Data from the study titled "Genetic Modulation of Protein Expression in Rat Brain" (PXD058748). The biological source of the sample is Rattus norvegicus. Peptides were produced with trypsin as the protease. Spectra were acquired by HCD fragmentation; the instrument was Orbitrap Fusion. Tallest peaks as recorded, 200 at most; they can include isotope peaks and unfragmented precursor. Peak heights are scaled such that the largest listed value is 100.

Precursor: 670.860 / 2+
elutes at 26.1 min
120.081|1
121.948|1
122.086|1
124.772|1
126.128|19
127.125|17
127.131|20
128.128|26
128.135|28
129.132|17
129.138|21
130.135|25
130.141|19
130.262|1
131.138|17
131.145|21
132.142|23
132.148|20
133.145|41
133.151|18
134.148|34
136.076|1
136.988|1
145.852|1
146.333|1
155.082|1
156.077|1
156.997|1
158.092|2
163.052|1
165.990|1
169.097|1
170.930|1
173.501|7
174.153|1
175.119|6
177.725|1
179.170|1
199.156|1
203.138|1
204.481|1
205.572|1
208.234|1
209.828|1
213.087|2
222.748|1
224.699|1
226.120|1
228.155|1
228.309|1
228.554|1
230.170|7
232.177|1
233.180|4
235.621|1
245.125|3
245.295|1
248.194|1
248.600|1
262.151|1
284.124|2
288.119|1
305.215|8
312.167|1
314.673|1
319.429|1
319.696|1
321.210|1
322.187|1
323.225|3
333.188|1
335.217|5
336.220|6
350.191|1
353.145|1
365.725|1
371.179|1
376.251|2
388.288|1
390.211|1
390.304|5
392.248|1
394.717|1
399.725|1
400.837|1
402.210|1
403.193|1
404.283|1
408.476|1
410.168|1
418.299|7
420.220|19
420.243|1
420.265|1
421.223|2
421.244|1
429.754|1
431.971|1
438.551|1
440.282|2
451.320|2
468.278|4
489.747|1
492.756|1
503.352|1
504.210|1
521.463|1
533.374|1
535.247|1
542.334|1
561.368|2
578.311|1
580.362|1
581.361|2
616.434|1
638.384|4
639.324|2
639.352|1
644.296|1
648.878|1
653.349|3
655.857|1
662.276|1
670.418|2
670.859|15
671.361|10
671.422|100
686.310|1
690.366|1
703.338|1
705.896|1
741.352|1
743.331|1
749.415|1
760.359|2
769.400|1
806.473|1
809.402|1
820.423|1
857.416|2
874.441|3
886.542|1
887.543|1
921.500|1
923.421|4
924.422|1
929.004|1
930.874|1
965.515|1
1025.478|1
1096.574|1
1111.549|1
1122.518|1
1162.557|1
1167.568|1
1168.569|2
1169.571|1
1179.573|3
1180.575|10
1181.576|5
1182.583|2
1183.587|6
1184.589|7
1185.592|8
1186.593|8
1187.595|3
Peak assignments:
175.119 → y1 +R
262.151 → y2 +S
333.188 → y3 +A
420.220 → y4 +S
535.247 → y5 +D
703.338 → y7 +PA
760.359 → y8 +G
923.421 → y9 +Y
418.299 → b1 +(+304.21)-I
581.361 → b2 +Y
638.384 → b3 +G
806.473 → b5 +PA
921.500 → b6 +D
158.092 → y1-NH3
245.125 → y2-NH3
402.210 → y4-H2O
403.193 → y4-NH3
686.310 → y7-NH3
743.331 → y8-NH3
390.304 → a1
670.859 → prec++
226.120 → int(GPA)
284.124 → int(PAD)
136.076 → imm. Y
305.215 → tag ion
126.128 → reporter ion
127.125 → reporter ion
127.131 → reporter ion
128.128 → reporter ion
128.135 → reporter ion
129.132 → reporter ion
129.138 → reporter ion
130.135 → reporter ion
130.141 → reporter ion
131.138 → reporter ion
131.145 → reporter ion
132.142 → reporter ion
132.148 → reporter ion
133.145 → reporter ion
133.151 → reporter ion
134.148 → reporter ion
421.223 → y4 M+1
671.361 → prec++ M+1
924.422 → y9 M+1
Interpretation: (+304.21)-IYGPADSASR, probability 0.99
Molecular formula: C52[13C]7H94N14[15N]2O19
Explained intensity: 62%
Backbone bonds with an ion: 8 of 9
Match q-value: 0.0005
Taxon: Rattus norvegicus